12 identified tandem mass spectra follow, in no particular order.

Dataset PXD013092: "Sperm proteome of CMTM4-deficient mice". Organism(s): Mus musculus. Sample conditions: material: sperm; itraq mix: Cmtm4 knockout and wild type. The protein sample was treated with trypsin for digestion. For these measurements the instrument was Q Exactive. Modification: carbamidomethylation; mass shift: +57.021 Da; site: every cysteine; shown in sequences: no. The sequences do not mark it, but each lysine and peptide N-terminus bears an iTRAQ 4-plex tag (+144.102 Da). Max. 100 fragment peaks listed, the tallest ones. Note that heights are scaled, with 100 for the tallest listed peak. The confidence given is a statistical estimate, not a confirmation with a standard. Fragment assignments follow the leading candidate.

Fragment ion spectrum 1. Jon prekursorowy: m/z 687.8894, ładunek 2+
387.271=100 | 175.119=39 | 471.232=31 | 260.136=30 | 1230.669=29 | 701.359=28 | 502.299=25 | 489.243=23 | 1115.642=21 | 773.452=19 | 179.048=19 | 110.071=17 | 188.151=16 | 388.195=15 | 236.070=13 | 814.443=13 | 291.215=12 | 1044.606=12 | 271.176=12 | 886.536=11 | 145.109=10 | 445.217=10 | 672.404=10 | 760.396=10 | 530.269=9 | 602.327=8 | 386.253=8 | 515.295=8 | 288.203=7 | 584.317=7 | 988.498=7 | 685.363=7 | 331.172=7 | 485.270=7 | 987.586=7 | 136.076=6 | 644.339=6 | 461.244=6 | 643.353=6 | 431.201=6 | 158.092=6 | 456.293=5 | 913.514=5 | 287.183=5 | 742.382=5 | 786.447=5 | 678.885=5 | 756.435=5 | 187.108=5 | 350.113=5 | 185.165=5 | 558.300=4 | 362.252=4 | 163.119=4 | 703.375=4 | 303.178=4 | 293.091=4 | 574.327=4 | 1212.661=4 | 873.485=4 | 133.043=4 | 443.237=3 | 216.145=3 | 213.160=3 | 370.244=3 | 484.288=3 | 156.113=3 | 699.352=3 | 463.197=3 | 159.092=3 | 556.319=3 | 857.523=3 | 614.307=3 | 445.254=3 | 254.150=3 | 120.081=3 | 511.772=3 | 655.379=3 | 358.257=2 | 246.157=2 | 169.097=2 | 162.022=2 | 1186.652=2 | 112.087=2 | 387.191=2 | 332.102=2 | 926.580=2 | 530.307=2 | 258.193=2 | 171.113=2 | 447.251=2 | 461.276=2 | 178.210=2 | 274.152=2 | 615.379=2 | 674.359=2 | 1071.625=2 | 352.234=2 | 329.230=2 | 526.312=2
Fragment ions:
- 112.087: imm. R-NH3
- 145.109: tag ion
- 158.092: y1-NH3
- 171.113: int(GL)
- 175.119: y1
- 185.165: int(VL-CO)
- 213.160: int(VL)
- 260.136: b1
- 271.176: y2-NH3
- 288.203: y2
- 303.178: a2
- 331.172: b2
- 370.244: y3-NH3
- 387.271: y3
- 388.195: b3
- 471.232: b4-H2O
- 484.288: y4-H2O
- 485.270: y4-NH3
- 489.243: b4
- 502.299: y4
- 584.317: b5-H2O
- 602.327: b5
- 615.379: y5
- 655.379: y6-NH3
- 672.404: y6
- 678.885: p-H2O²⁺
- 685.363: b6-H2O
- 703.375: b6
- 742.382: b7-H2O
- 760.396: b7
- 773.452: y7
- 873.485: b8
- 886.536: y8
- 987.586: y9
- 988.498: b9
- 1044.606: y10
- 1115.642: y11
Ranked matches:
  DAGTITGLN(+0.98)VLR, confident
Modified residues: deamidation on N9 | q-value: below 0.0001

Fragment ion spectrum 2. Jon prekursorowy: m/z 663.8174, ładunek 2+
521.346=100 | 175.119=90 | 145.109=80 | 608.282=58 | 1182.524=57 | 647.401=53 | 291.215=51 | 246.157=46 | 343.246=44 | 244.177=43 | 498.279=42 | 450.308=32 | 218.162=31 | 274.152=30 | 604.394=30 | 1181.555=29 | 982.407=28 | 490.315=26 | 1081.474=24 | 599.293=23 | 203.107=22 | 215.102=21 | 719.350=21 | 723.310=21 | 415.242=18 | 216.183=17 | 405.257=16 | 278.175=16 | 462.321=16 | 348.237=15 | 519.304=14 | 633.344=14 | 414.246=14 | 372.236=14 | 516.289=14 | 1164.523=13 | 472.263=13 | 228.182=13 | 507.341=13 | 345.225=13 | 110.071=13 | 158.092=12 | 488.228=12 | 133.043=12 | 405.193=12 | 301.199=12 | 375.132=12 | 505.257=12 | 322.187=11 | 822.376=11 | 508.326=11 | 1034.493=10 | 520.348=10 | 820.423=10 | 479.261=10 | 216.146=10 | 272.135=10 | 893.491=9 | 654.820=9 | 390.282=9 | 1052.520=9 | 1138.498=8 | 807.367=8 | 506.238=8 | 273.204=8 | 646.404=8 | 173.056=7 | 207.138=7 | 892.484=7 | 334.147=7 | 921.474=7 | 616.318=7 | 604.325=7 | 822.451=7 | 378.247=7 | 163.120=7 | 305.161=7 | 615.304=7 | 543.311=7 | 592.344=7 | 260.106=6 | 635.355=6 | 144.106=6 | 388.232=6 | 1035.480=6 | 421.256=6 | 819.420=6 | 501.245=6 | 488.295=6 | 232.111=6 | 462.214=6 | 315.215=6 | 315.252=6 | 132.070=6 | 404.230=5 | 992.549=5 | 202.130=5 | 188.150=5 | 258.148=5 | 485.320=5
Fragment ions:
- 133.043: imm. C(cam)
- 145.109: tag ion
- 158.092: y1-NH3
- 175.119: y1
- 218.162: a1
- 246.157: b1
- 272.135: y2-NH3
- 345.225: b2
- 375.132: int(CVD)
- 505.257: b3
- 604.325: b4
- 608.282: y5
- 719.350: b5
- 723.310: y6
- 822.376: y7
- 982.407: y8
- 1081.474: y9
Ranked matches:
  TVCVDMSTNR, confident
Modified residues: only the fixed ones | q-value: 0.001 | Termini: one end was not made by the enzyme

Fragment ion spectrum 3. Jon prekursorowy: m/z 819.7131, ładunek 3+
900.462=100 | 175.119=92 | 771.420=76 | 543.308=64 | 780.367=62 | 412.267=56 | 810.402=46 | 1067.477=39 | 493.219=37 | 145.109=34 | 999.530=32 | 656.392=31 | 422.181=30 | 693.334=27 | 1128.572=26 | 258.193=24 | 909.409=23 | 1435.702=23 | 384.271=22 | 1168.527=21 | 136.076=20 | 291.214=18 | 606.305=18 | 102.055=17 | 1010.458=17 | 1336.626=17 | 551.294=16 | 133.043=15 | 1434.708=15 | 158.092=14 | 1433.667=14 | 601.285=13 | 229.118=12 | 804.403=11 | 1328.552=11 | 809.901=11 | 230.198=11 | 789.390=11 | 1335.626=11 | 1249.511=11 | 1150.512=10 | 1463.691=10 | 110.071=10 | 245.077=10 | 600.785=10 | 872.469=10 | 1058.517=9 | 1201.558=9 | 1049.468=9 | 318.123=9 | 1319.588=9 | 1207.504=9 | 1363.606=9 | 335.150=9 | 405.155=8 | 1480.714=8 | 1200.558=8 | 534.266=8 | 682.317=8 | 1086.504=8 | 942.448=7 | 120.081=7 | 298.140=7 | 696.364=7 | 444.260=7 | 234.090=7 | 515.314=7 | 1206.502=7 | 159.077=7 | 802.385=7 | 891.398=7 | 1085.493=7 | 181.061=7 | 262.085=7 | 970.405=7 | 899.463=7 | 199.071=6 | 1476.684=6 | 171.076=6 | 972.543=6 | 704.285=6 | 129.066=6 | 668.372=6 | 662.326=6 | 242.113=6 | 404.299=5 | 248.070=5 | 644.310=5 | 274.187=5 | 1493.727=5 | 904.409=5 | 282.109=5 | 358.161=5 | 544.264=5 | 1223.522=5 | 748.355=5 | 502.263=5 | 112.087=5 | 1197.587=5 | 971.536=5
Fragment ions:
- 102.055: imm. E
- 112.087: imm. R-NH3
- 133.043: imm. C(cam)
- 145.109: tag ion
- 158.092: y1-NH3
- 159.077: int(TG)
- 175.119: y1
- 229.118: int(LD)
- 234.090: int(CT-CO)
- 245.077: int(DE)
- 248.070: int(SC)
- 262.085: int(CT)
- 318.123: y2-NH3
- 335.150: y2
- 358.161: int(LDE)
- 384.271: a3
- 405.155: y3-NH3
- 412.267: b3
- 422.181: y3
- 493.219: y4
- 515.314: a4
- 543.308: b4
- 606.305: y5
- 656.392: b5
- 693.334: y6
- 771.420: b6
- 780.367: y7
- 872.469: a7
- 891.398: y8-H2O
- 900.462: b7
- 909.409: y8
- 971.536: a8
- 972.543: a8 iso1
- 999.530: b8
- 1010.458: y9
- 1049.468: y10-H2O
- 1067.477: y10
- 1128.572: b9
- 1150.512: y11-H2O
- 1168.527: y11
- 1328.552: y12
Ranked matches:
  GPIMLDEVECTGTESSLASCR as its M+1 isotope, confident
Modified residues: only the fixed ones | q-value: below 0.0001

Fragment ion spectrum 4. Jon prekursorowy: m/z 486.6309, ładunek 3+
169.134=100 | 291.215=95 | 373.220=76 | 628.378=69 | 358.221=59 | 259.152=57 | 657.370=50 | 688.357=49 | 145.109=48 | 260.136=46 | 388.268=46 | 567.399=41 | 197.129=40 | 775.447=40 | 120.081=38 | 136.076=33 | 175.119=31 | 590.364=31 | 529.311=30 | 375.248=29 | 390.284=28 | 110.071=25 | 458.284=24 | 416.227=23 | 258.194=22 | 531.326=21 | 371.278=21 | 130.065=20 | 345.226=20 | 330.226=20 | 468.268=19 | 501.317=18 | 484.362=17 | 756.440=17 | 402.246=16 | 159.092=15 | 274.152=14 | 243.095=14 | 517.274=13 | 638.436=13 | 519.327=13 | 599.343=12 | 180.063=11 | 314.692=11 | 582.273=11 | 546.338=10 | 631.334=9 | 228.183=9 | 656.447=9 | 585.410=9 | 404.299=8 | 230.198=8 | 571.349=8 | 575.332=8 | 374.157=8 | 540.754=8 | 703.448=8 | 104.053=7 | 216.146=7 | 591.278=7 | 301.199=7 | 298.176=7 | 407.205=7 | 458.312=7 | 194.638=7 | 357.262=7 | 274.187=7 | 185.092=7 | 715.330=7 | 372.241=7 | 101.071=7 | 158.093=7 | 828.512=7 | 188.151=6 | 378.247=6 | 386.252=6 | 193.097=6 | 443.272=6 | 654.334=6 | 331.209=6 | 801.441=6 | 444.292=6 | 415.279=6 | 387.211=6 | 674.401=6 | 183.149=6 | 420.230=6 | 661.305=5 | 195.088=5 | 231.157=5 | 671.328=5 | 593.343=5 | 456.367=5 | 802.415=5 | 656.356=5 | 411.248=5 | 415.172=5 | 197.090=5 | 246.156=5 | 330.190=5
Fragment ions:
- 110.071: imm. H
- 136.076: imm. Y
- 145.109: tag ion
- 158.093: y1-NH3
- 175.119: y1
- 230.198: a1
- 258.194: b1
- 274.187: y2
- 371.278: b2
- 411.248: y3
- 456.367: a3
- 468.268: y4
- 484.362: b3
- 567.399: b4-H2O
- 585.410: b4
- 631.334: y5
- 638.436: b5-H2O
- 656.447: b5
- 671.328: y6-NH3
- 688.357: y6
- 801.441: y7
Ranked matches:
  LLLTAIGYGHVR as its M+1 isotope, confident
Modified residues: only the fixed ones | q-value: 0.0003

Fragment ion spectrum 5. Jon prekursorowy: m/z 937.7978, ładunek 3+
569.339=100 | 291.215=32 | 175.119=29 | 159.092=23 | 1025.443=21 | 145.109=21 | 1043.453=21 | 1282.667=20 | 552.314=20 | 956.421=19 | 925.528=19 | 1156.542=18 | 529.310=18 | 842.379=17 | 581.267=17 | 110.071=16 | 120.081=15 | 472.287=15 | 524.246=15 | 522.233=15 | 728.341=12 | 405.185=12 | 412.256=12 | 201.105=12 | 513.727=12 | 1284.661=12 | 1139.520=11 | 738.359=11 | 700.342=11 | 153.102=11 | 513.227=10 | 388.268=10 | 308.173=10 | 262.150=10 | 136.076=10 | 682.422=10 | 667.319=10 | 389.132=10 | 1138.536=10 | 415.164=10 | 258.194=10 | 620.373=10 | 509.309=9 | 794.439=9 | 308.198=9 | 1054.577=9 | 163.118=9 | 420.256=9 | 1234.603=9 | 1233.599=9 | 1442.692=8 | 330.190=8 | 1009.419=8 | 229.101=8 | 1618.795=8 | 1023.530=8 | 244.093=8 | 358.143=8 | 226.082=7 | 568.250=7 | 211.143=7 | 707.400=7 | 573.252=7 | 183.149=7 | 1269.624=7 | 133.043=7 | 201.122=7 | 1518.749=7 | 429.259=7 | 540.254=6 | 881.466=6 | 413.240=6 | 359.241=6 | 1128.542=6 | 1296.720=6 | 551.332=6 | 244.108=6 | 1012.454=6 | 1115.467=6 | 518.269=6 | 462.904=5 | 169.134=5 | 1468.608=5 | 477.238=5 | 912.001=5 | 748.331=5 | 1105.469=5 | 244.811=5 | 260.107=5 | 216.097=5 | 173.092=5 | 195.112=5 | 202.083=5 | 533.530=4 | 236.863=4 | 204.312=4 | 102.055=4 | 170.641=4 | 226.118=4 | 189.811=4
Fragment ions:
- 102.055: imm. E
- 120.081: imm. F
- 133.043: imm. C(cam)
- 136.076: imm. Y
- 145.109: tag ion
- 159.092: imm. W
- 175.119: y1
- 183.149: int(IP-CO)
- 195.112: int(PP)
- 201.105: int(PM-CO)
- 201.122: int(SL)
- 202.083: int(NS)
- 211.143: int(IP)
- 229.101: int(PM)
- 244.108: int(GW)
- 260.107: int(VC)
- 262.150: y2
- 308.173: b1
- 308.198: int(IPP)
- 358.143: int(PME)
- 389.132: int(CPM)
- 415.164: int(PMEG)
- 472.287: y4
- 524.246: b3
- 551.332: y5-H2O
- 552.314: y5-NH3
- 569.339: y5
- 581.267: b4
- 682.422: y6
- 700.342: a5
- 728.341: b5
- 842.379: b6
- 925.528: y8
- 956.421: b7
- 1025.443: b8-H2O
- 1043.453: b8
- 1054.577: y9
- 1128.542: a9
- 1138.536: b9-H2O
- 1139.520: b9-NH3
- 1156.542: b9
- 1269.624: b10
- 1282.667: y11
- 1442.692: y12
Ranked matches:
  YSEGFNNSLIVCPMEGWIPPLSR as its M+1 isotope, confident
Modified residues: only the fixed ones | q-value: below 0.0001

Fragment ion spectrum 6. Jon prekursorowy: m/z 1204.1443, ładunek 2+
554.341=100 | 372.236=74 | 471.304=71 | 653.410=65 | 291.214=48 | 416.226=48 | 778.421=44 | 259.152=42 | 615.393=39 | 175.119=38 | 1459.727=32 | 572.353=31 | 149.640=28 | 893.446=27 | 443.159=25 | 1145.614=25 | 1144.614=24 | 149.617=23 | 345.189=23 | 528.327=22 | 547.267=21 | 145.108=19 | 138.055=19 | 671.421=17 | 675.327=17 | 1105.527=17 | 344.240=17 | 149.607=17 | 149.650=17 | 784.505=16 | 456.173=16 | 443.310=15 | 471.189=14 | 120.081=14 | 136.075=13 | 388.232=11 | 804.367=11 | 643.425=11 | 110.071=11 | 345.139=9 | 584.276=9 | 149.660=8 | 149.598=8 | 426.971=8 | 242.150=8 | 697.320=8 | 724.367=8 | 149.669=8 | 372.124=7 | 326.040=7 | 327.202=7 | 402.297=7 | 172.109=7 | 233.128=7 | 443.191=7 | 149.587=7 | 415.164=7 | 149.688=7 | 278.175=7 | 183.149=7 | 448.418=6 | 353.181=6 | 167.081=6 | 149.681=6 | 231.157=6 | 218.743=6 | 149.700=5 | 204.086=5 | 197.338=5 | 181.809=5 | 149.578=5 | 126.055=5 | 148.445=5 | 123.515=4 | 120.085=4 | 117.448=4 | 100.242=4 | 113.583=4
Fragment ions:
- 136.075: imm. Y
- 145.108: tag ion
- 175.119: y1
- 231.157: a1
- 242.150: int(QL)
- 259.152: b1
- 344.240: a2
- 372.236: b2
- 443.310: a3
- 456.173: int(PDDQ)
- 471.304: b3
- 554.341: b4-H2O
- 572.353: b4
- 643.425: a5
- 653.410: b5-H2O
- 671.421: b5
- 697.320: int(PDDQLQ)
- 778.421: y6
- 784.505: b6
- 893.446: y7
- 1105.527: y9
- 1459.727: y13
Ranked matches:
  NLVTVLYPSGIPDDQLQAYR as its M+1 isotope, confident
Modified residues: only the fixed ones | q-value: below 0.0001

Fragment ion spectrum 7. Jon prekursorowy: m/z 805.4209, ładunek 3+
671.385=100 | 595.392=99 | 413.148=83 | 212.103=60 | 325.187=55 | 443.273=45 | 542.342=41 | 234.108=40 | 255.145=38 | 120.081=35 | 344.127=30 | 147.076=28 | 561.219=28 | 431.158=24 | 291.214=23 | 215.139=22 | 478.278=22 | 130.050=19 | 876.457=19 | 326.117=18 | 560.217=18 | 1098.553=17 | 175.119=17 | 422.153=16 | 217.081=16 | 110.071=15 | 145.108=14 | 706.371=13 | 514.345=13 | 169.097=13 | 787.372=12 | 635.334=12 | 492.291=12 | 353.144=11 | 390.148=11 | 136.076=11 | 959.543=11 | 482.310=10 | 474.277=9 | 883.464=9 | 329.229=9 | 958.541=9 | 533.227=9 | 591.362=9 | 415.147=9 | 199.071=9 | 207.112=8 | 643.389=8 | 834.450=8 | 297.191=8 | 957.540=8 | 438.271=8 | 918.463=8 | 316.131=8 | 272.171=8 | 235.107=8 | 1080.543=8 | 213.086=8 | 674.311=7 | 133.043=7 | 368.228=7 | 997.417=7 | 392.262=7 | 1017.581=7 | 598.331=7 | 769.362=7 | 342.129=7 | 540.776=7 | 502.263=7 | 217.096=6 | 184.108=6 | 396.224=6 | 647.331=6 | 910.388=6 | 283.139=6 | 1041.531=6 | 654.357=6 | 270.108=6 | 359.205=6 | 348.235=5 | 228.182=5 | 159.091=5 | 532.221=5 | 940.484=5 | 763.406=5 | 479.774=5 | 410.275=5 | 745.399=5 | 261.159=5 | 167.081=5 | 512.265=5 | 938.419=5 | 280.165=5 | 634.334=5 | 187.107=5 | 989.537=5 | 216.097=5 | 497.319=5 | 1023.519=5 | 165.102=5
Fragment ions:
- 130.050: y1-NH3
- 133.043: imm. C(cam)
- 145.108: tag ion
- 147.076: y1
- 216.097: y2-H2O
- 217.081: y2-NH3
- 234.108: y2
- 270.108: int(PDG)
- 283.139: int(APN)
- 325.187: int(PNI)
- 329.229: b2
- 342.129: int(EPD)
- 396.224: int(LAPN)
- 438.271: int(PNIL)
- 443.273: b3
- 514.345: a4
- 542.342: b4
- 643.389: a5
- 654.357: b5-NH3
- 671.385: b5
- 883.464: b7
- 940.484: b8
- 1023.519: b9-H2O
- 1041.531: b9
- 1080.543: b10-H2O
- 1098.553: b10
Ranked matches:
  ALNVEPDGTGLTCSLAPNILSQ, fairly confident
Modified residues: only the fixed ones | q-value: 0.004 | Termini: one end was not made by the enzyme

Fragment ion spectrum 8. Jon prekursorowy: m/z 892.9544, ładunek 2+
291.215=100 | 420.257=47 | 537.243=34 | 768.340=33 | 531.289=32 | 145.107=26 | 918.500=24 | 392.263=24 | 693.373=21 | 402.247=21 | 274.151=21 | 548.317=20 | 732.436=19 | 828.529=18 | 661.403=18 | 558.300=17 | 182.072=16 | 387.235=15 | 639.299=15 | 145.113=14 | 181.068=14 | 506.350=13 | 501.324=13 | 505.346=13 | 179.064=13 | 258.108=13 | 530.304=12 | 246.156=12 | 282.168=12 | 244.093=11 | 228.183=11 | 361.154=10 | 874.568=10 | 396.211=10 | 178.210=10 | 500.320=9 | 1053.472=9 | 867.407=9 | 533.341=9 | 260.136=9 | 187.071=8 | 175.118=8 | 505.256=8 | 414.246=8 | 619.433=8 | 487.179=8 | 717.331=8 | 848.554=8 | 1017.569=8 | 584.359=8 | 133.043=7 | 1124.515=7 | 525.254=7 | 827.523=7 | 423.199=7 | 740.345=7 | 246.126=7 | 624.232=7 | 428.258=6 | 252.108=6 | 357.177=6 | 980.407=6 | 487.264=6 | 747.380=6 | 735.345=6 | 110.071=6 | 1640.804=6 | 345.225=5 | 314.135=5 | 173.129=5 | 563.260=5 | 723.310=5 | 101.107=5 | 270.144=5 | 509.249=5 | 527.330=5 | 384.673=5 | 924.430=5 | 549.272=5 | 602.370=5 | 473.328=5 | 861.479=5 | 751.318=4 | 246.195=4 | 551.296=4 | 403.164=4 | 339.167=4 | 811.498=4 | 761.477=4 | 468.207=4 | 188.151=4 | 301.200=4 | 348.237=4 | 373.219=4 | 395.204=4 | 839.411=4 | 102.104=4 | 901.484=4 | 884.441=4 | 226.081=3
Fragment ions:
- 110.071: imm. H
- 258.108: int(GEA)
- 282.168: b1
- 291.215: y1
- 357.177: int(VGEA)
- 396.211: b2
- 402.247: y2-H2O
- 420.257: y2
- 487.179: int(NENE)
- 525.254: b3
- 530.304: y3-H2O
- 531.289: y3-NH3
- 548.317: y3
- 639.299: b4
- 661.403: y4
- 732.436: y5
- 740.345: a5
- 751.318: b5-NH3
- 768.340: b5
- 839.411: a6
- 861.479: y6
- 867.407: b6
- 884.441: p-NH3²⁺
- 918.500: y7
- 924.430: b7
- 1017.569: y8
- 1053.472: b8
- 1124.515: b9
Ranked matches:
  HNENEVGEAIQEK, confident
Modified residues: only the fixed ones | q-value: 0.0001 | Termini: one end was not made by the enzyme

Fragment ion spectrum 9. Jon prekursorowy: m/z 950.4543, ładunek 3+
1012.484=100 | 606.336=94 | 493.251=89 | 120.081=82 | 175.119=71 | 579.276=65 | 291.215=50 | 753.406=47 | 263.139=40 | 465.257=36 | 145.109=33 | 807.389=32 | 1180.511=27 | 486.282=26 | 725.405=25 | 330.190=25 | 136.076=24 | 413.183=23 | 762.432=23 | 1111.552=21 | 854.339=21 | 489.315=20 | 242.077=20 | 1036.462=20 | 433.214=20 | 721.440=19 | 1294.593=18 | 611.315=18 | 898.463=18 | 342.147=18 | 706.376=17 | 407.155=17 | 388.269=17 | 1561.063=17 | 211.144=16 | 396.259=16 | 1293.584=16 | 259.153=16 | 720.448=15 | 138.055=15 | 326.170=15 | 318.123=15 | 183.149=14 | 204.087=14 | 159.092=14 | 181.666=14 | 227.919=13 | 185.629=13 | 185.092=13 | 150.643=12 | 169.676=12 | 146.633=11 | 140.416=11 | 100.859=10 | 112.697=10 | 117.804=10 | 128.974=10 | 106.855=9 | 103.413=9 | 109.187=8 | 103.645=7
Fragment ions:
- 120.081: imm. F
- 136.076: imm. Y
- 145.109: tag ion
- 175.119: y1
- 318.123: y2-NH3
- 330.190: b3
- 407.155: int(FGSD)
- 465.257: a4
- 493.251: b4
- 579.276: y4
- 606.336: b5
- 753.406: b6
- 807.389: y6
- 1012.484: b9
- 1036.462: y8
- 1111.552: b10
Ranked matches:
  GAGYLFGSDVVAQFNAANDIDMICR as its M+1 isotope, fairly confident
Modified residues: only the fixed ones | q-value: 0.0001

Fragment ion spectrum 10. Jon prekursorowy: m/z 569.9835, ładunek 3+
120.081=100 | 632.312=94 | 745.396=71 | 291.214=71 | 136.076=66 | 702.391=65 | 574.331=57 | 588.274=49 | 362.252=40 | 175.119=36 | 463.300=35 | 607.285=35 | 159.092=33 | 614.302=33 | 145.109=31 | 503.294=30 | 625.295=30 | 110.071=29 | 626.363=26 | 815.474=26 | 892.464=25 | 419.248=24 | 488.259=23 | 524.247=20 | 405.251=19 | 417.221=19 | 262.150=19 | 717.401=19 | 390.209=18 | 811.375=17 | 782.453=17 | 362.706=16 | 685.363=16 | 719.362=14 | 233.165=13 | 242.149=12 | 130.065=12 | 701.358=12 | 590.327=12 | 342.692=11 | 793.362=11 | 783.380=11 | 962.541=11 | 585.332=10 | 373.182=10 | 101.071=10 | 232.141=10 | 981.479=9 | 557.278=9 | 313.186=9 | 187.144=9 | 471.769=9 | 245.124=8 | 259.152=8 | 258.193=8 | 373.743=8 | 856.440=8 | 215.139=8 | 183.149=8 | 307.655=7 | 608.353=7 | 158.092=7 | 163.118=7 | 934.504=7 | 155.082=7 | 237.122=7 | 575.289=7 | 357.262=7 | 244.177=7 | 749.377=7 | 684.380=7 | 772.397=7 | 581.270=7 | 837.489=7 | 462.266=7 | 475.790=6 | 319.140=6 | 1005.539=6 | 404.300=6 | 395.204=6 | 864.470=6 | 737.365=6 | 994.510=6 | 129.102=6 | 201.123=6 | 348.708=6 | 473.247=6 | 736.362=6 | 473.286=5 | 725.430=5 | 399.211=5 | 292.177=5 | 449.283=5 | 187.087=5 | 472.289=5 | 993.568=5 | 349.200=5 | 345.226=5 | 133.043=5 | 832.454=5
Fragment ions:
- 101.071: imm. Q
- 120.081: imm. F
- 145.109: tag ion
- 158.092: y1-NH3
- 175.119: y1
- 242.149: int(IQ)
- 245.124: y2-NH3
- 259.152: b1
- 262.150: y2
- 313.186: int(IQA)
- 342.692: y6-H2O²⁺
- 373.182: y3-NH3
- 390.209: y3
- 399.211: b3-H2O
- 417.221: b3
- 488.259: b4
- 503.294: y4
- 557.278: b5-H2O
- 574.331: y5
- 575.289: b5
- 614.302: b6-H2O
- 632.312: b6
- 684.380: y6-H2O
- 685.363: y6-NH3
- 702.391: y6
- 717.401: a7
- 745.396: b7
- 815.474: y7
- 864.470: a8
- 892.464: b8
- 962.541: y8
- 1005.539: b9
Ranked matches:
  NSAASGLFIQAIQSR as its M+1 isotope, confident
Modified residues: only the fixed ones | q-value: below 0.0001

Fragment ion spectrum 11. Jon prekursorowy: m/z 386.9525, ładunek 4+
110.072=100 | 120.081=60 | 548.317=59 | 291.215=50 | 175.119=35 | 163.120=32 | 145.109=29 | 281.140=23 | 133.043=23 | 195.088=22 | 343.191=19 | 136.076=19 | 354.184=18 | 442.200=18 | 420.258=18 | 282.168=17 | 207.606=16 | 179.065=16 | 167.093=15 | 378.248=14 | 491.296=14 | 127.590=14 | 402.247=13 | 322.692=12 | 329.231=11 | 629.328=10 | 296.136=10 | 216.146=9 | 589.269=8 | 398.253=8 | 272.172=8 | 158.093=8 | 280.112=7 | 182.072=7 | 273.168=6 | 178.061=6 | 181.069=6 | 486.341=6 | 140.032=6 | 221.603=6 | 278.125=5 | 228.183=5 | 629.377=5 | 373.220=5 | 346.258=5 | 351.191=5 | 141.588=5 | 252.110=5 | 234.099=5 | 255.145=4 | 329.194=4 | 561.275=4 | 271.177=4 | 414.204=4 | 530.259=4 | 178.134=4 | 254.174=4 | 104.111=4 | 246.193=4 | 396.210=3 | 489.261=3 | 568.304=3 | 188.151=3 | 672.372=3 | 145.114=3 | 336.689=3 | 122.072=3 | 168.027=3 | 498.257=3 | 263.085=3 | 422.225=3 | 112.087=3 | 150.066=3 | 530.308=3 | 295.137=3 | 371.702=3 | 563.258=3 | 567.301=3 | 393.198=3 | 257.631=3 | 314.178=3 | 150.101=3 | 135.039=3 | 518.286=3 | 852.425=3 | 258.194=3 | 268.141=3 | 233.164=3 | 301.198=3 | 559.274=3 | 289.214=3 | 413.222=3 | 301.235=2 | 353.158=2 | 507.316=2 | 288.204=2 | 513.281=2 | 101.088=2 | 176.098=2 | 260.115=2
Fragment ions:
- 110.072: imm. H
- 120.081: imm. F
- 133.043: imm. C(cam)
- 141.588: b1²⁺
- 145.109: tag ion
- 167.093: int(GH-CO)
- 195.088: int(GH)
- 221.603: b2²⁺
- 252.110: int(GHG)
- 254.174: a1
- 278.125: int(TGH-H2O)
- 282.168: b1
- 291.215: y1
- 295.137: b3²⁺
- 296.136: int(TGH)
- 343.191: y5²⁺
- 353.158: int(TGHG)
- 371.702: y6²⁺
- 393.198: b5-H2O²⁺
- 402.247: y2-H2O
- 413.222: y7-H2O²⁺
- 414.204: a2
- 420.258: y2
- 422.225: y7²⁺
- 442.200: b2
- 491.296: y3
- 530.308: y4-H2O
- 548.317: y4
- 561.275: a3
- 589.269: b3
Ranked matches:
  HCFLTGHGAEK, confident
Modified residues: only the fixed ones | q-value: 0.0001 | Termini: one end was not made by the enzyme

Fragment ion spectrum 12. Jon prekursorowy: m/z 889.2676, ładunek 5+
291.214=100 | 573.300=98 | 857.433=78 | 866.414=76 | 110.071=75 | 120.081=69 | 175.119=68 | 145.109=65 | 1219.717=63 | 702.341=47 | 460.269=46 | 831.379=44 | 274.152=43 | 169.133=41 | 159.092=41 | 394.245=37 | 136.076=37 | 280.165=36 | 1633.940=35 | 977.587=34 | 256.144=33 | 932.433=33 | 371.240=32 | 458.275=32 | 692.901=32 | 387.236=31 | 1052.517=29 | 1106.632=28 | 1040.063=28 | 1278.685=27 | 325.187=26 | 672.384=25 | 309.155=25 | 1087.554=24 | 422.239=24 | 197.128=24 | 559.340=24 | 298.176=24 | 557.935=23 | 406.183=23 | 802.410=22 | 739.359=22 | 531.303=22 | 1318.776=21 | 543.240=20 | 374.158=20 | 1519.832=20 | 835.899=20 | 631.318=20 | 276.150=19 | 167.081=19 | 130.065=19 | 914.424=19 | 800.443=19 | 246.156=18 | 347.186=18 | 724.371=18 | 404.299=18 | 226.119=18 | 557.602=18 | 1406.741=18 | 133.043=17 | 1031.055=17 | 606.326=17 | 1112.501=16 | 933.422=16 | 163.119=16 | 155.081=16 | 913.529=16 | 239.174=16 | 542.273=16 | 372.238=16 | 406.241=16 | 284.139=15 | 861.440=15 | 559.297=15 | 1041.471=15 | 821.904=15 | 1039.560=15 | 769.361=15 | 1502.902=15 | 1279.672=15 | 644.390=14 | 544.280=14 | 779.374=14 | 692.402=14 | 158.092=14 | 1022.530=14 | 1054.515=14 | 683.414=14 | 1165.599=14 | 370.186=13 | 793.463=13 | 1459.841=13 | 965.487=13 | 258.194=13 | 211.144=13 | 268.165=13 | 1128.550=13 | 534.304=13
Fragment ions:
- 110.071: imm. H
- 136.076: imm. Y
- 145.109: tag ion
- 158.092: y1-NH3
- 159.092: imm. W
- 175.119: y1
- 246.156: a1
- 274.152: b1
- 280.165: int(TPV-H2O)
- 298.176: int(TPV)
- 309.155: int(PPN)
- 325.187: int(PNL)
- 387.236: b2
- 406.183: int(GPHN)
- 422.239: int(LPPN)
- 458.275: b3
- 557.602: b14³⁺
- 557.935: b14³⁺ iso1
- 559.297: int(PPNLH)
- 573.300: b4
- 672.384: int(PPNLHL)
- 702.341: b5
- 769.361: y6
- 831.379: b6
- 835.899: b14²⁺
- 866.414: y7
- 914.424: b7-H2O
- 932.433: b7
- 965.487: y8
- 1031.055: y18-NH3²⁺
- 1039.560: y18²⁺
- 1040.063: y18²⁺ iso1
- 1052.517: y9
- 1128.550: b9
- 1165.599: y10
- 1278.685: y11
- 1406.741: y12
- 1519.832: y13
Ranked matches:
  ELADEETPVHGPHNPWPVTLPPNLHLQILSVPGWTYSR as its M+1 isotope, fairly confident
Modified residues: only the fixed ones | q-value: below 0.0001